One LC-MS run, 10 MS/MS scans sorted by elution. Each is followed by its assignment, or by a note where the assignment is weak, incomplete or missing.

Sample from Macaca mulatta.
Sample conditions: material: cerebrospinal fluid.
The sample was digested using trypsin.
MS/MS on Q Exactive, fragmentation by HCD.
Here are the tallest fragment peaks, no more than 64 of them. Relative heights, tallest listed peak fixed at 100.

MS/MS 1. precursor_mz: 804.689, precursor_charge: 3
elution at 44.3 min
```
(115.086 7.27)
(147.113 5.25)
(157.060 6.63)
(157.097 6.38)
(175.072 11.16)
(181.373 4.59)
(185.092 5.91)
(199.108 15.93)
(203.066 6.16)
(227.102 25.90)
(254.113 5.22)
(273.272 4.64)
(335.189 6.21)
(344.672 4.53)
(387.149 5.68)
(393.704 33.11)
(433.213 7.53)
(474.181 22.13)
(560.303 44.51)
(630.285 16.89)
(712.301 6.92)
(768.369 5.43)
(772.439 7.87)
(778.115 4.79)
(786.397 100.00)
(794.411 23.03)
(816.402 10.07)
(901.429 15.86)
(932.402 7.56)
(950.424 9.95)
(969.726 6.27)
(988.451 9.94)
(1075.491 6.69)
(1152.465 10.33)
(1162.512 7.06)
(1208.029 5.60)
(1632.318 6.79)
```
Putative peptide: SDPEPHTSVDSPSSSDPEPQTSK isolated at M+1
How sure: 0.99
Alternatives: n/a
Mods: none
Calculated mass: 2410.0408 Da
From protein: Trans-golgi network protein 2 (TGOLN2, A0A1D5QHS8)
Residues whose order the peaks leave open: S1-D2, P3-V9, D10-S11, P17-E18, P19-Q20, T21-S22
Explained peaks:
y(1): 147.113
y(3): 335.189
y(5): 560.303
y(7): 786.397
y(7) 2+: 393.704
y(8): 901.429
y(9): 988.451
y(10): 1075.491
y(11): 1162.512
y(12) 2+: 630.285
b(2): 203.066
b(9): 950.424
b(11): 1152.465
b(14) 2+: 712.301
b(9)-H2O: 932.402
a(2): 175.072
SP-CO internal: 157.097
SP internal: 185.092
PE-CO internal: 199.108
PE internal: 227.102
DSPS internal: 387.149
PSSSD internal: 474.181

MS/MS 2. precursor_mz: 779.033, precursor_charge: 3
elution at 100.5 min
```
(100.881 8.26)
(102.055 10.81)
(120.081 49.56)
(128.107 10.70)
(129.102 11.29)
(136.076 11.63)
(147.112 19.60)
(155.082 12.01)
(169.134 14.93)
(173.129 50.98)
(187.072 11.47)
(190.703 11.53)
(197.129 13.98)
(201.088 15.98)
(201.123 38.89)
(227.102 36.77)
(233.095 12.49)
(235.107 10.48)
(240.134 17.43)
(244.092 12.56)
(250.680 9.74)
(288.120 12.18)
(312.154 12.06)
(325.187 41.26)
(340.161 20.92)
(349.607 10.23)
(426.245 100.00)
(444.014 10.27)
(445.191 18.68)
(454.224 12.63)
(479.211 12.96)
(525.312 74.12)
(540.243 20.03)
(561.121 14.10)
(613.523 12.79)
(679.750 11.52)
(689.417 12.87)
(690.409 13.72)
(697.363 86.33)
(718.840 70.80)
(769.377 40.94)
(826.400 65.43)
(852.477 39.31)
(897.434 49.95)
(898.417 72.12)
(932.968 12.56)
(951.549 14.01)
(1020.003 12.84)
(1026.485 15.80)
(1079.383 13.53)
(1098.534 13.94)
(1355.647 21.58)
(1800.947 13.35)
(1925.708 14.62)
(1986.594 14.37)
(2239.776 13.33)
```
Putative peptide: ESLDPVQEPGGQAEAEGDVPGPR isolated at M+1
How sure: 0.90
Alternatives: n/a
Mods: none
Calculated mass: 2333.0771 Da
Residues whose order the peaks leave open: E1-D4, P5-Q7, P9-A13, G17-D18, P20-R23
Explained peaks:
y(4): 426.245
y(5): 525.312
y(7): 697.363
y(8): 826.400
y(9): 897.434
y(10): 1026.485
y(15) 2+: 718.840
b(4): 445.191
b(7): 769.377
b(8): 898.417
b(3)-H2O: 312.154
a(1): 102.055
PG internal: 155.082
PV-CO internal: 169.134
SL-CO internal: 173.129
EG internal: 187.072
PV internal: 197.129
AE internal: 201.088
SL internal: 201.123
EP internal: 227.102
PVQ internal: 325.187
PGGQ internal: 340.161
PGGQAE internal: 540.243

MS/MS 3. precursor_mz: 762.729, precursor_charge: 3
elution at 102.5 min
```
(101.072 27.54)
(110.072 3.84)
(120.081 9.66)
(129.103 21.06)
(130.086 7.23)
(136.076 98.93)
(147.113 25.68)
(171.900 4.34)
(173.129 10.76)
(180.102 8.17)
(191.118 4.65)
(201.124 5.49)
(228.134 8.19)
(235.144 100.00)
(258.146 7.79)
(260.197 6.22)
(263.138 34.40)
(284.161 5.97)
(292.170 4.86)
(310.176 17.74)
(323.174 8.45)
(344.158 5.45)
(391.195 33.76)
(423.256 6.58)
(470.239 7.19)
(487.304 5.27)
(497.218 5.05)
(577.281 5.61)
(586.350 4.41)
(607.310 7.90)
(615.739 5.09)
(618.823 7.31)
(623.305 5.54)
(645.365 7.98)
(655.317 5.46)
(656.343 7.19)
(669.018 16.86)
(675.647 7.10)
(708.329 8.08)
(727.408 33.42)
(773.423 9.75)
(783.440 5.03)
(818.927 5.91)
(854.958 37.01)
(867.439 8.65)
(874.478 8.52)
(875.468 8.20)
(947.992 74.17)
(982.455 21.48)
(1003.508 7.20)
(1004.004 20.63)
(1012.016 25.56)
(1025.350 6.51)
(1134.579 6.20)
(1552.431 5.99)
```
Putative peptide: YVQWYQQRPGSAPTTVIYK isolated at M+1
How sure: 0.90
Alternatives: n/a
Mods: none
Calculated mass: 2284.1641 Da
Residues whose order the peaks leave open: Y1-V2, R8-V16
Explained peaks:
y(1): 147.113
y(2): 310.176
y(3): 423.256
y(12) 2+: 645.365
y(14) 2+: 773.423
y(15) 2+: 854.958
y(16) 2+: 947.992
y(17) 2+: 1012.016
b(2): 263.138
b(3): 391.195
b(4): 577.281
y(1)-H2O: 129.103
y(1)-NH3: 130.086
y(17)-NH3 2+: 1003.508
a(2): 235.144
TV-CO internal: 173.129
TV internal: 201.124
VQ internal: 228.134
Q immonium: 101.072
Y immonium: 136.076
y(17)-NH3 2+ isotope: 1004.004

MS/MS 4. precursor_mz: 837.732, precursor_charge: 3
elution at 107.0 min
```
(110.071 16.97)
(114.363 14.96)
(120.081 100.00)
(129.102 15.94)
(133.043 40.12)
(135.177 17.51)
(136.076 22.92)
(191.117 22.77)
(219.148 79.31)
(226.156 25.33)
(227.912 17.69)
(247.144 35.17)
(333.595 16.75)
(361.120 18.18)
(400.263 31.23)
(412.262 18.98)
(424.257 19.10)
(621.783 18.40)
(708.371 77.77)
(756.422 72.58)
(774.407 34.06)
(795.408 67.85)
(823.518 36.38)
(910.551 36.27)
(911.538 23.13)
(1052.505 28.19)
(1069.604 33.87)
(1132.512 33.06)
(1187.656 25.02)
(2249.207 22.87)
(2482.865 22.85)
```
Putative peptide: VFC[Carbamidomethyl]NMETGETC[Carbamidomethyl]ISASPLNVPRK isolated at M+1
How sure: 0.60
Alternatives: n/a
Explained peaks:
y(3): 400.263
y(7): 823.518
y(7) 2+: 412.262
y(8): 910.551
y(19) 2+: 1052.505
y(20) 2+: 1132.512
b(2): 247.144
y(1)-H2O: 129.102
a(2): 219.148
PLNV internal: 424.257
F immonium: 120.081
C(cam) immonium: 133.043

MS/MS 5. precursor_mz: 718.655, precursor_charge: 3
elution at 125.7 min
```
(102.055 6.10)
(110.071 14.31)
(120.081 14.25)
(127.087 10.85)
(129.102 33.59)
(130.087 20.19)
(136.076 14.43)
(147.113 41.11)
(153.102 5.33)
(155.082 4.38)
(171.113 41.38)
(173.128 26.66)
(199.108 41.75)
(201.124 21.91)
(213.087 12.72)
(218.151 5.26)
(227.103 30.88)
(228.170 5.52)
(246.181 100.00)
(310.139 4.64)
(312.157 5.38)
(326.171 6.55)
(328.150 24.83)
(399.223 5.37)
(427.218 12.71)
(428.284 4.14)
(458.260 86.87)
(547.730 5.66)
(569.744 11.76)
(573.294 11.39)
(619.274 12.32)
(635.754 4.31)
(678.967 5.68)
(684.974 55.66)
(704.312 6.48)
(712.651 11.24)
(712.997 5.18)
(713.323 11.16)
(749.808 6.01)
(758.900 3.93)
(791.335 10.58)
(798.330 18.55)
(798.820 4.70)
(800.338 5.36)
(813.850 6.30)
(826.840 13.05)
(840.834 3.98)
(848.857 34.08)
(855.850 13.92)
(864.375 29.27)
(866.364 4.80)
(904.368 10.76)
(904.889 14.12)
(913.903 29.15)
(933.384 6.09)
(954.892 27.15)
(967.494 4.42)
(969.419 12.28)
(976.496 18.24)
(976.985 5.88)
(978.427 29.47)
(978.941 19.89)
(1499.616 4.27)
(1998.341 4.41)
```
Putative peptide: TPEVTC[Carbamidomethyl]VVVDVSQEDPDVK plus a calcium ion in place of two protons (+37.947 Da), site not determined
How sure: 0.40
Alternatives: n/a
Explained peaks:
y(1): 147.113
y(2): 246.181
y(4): 458.260
y(14) 2+: 813.850
y(15) 2+: 864.375
y(16) 2+: 913.903
y(17) 2+: 978.427
y(18) 3+: 684.974
b(2): 199.108
b(3): 328.150
b(4): 427.218
y(1)-H2O: 129.102
y(1)-NH3: 130.087
y(2)-H2O: 228.170
y(17)-H2O 2+: 969.419
b(3)-H2O: 310.139
b(9)-H2O: 967.494
a(2): 171.113
a(4): 399.223
precursor-H2O 3+: 712.651
VT-CO internal: 173.128
VT internal: 201.124
DP internal: 213.087
PE internal: 227.103
PDV internal: 312.157
PEV internal: 326.171
E immonium: 102.055

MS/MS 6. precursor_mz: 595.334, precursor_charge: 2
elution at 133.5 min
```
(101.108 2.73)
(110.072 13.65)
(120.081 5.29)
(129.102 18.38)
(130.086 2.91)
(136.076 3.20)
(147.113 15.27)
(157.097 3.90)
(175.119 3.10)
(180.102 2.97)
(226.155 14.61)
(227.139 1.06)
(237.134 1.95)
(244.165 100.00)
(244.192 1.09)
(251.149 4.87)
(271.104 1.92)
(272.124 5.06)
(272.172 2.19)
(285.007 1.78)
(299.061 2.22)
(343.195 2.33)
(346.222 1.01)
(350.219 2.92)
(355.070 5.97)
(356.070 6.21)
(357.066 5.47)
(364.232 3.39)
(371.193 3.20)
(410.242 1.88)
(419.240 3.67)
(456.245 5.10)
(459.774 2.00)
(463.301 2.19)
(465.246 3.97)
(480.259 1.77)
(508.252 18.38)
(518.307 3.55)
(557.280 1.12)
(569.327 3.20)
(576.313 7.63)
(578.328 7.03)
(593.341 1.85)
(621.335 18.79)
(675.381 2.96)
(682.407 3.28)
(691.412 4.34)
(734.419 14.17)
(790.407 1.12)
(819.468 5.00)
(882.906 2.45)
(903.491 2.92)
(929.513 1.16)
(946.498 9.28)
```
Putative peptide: [Carbamyl]-IDVHLLPDPK
How sure: 0.90
Alternatives: n/a
Mods: carbamylation on the N-terminus
Calculated mass: 1188.6503 Da
Residues whose order the peaks leave open: P7-D8
Explained peaks:
y(1): 147.113
y(2): 244.165
y(4): 456.245
y(5): 569.327
y(6): 682.407
y(7): 819.468
y(7) 2+: 410.242
y(8) 2+: 459.774
b(1): 157.097
b(2): 272.124
b(3): 371.193
b(4): 508.252
b(5): 621.335
b(6): 734.419
b(8): 946.498
y(1)-NH3: 130.086
y(2)-H2O: 226.155
y(2)-NH3: 227.139
a(1): 129.102
a(3): 343.195
a(4): 480.259
a(5): 593.341
VH internal: 237.134
HL internal: 251.149
VHL internal: 350.219
HLL internal: 364.232
VHLL internal: 463.301
DVHL internal: 465.246
K immonium: 101.108
H immonium: 110.072

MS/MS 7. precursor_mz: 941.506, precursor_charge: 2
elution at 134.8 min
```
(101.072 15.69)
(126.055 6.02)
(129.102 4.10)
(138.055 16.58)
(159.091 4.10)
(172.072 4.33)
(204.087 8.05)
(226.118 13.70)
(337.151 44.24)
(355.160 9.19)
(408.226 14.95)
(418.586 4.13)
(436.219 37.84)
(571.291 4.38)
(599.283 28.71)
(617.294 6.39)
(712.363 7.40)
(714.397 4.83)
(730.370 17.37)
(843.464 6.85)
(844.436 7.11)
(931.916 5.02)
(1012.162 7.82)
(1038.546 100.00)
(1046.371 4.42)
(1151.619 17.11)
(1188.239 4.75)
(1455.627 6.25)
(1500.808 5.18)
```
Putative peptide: EPQVYILPPPQEELTK isolated at M+1
How sure: 0.90
Alternatives: n/a
Mods: none
Calculated mass: 1879.9931 Da
Residues whose order the peaks leave open: E1-Q3, P10-K16
Explained peaks:
y(7): 844.436
y(9): 1038.546
y(10): 1151.619
y(12) 2+: 714.397
b(3): 355.160
b(5): 617.294
b(6): 730.370
b(7): 843.464
y(1)-H2O: 129.102
b(3)-H2O: 337.151
b(4)-H2O: 436.219
b(5)-H2O: 599.283
b(6)-H2O: 712.363
PQ internal: 226.118
Q immonium: 101.072

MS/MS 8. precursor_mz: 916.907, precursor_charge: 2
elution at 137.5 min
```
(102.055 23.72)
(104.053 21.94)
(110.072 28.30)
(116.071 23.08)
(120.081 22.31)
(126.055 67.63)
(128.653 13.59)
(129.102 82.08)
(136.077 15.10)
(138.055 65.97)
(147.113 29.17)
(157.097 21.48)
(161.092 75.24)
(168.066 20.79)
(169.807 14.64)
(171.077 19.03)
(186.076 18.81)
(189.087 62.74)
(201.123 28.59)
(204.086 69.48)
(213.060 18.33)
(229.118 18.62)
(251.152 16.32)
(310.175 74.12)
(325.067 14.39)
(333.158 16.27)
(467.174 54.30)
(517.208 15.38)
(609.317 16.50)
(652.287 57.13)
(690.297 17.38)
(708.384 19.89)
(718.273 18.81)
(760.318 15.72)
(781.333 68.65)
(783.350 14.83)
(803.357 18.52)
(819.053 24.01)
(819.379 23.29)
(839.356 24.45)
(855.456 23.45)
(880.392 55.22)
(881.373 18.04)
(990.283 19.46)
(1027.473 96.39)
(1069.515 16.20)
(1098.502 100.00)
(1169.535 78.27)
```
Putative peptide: GVMDNFAAFVEK[Carbamidomethyl]C[Carbamidomethyl]C[Carbamidomethyl]K
How sure: 0.75
Alternatives: n/a
Explained peaks:
y(1): 147.113
y(3): 467.174
y(4): 652.287
y(5): 781.333
y(6): 880.392
y(7): 1027.473
y(8): 1098.502
y(9): 1169.535
b(2): 157.097
b(5): 517.208
b(7)-NH3: 718.273
a(2): 129.102
VE-CO internal: 201.123
VE internal: 229.118
NFA internal: 333.158
E immonium: 102.055
M immonium: 104.053
F immonium: 120.081

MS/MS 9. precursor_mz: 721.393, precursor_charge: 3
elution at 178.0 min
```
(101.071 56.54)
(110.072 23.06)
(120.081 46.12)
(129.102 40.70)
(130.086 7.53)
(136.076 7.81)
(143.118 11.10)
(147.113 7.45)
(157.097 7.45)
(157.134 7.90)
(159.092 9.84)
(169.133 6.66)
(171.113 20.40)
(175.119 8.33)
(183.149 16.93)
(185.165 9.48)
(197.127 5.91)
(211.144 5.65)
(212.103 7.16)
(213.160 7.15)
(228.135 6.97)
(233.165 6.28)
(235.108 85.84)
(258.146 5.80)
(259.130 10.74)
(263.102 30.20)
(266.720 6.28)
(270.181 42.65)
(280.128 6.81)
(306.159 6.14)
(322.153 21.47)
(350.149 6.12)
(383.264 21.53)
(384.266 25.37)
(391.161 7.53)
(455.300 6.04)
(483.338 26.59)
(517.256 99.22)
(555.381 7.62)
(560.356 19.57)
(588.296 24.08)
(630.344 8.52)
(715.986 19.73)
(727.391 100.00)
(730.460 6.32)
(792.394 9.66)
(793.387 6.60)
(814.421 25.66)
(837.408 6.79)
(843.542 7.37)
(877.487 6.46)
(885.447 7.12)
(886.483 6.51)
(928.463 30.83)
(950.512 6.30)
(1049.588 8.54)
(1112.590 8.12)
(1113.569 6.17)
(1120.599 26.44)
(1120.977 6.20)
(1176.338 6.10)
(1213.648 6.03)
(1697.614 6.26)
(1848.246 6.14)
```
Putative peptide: DFQPVLHLVALNSPLPGGMR isolated at M+1
How sure: 0.99
Alternatives: n/a
Mods: none
Calculated mass: 2160.1514 Da
From protein: Collagen type XVIII alpha 1 chain (COL18A1, F7GIS1)
Residues whose order the peaks leave open: D1-F2, P4-L8, P16-G18
Explained peaks:
y(1): 175.119
y(2): 306.159
y(5): 517.256
y(5) 2+: 259.130
y(6): 630.344
y(7): 727.391
y(8): 814.421
y(9): 928.463
y(11): 1112.590
b(2): 263.102
b(3): 391.161
b(8): 950.512
b(9): 1049.588
b(10): 1120.599
y(17)-NH3 2+: 877.487
a(2): 235.108
VA-CO internal: 143.118
PV-CO internal: 169.133
VA internal: 171.113
PL-CO internal: 183.149
VL-CO internal: 185.165
PV internal: 197.127
PL internal: 211.144
PGG internal: 212.103
VL internal: 213.160
LN internal: 228.135
PVLHL internal: 560.356
Q immonium: 101.071
H immonium: 110.072
F immonium: 120.081

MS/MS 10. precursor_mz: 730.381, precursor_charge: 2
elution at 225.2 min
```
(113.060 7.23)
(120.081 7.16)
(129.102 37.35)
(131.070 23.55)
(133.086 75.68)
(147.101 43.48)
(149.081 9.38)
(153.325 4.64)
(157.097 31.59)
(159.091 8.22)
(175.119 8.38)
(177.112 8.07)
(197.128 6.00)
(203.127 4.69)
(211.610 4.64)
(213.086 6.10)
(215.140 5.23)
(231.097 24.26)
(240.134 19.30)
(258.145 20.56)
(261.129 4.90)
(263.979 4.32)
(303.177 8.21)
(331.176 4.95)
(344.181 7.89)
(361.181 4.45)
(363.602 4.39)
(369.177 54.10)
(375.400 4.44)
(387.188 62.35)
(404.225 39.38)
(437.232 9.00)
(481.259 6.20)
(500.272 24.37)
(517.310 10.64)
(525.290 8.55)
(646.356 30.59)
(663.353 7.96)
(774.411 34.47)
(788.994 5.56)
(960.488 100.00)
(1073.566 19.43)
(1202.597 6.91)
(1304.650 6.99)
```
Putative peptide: [Carbamyl]-ITEIWQELTQR
How sure: 0.90
Alternatives: n/a
Mods: carbamylation on the N-terminus
Calculated mass: 1458.7467 Da
From protein: Superoxide dismutase [Cu-Zn] (SOD3, H9FYU6)
Residues whose order the peaks leave open: none
Explained peaks:
y(1): 175.119
y(2): 303.177
y(3): 404.225
y(4): 517.310
y(5): 646.356
y(6): 774.411
y(7): 960.488
y(8): 1073.566
b(1): 157.097
b(2): 258.145
b(3): 387.188
b(4): 500.272
b(2)-H2O: 240.134
b(3)-H2O: 369.177
a(1): 129.102
LT-H2O internal: 197.128
TE-H2O internal: 213.086
LT internal: 215.140
TE internal: 231.097
TEI internal: 344.181
W immonium: 159.091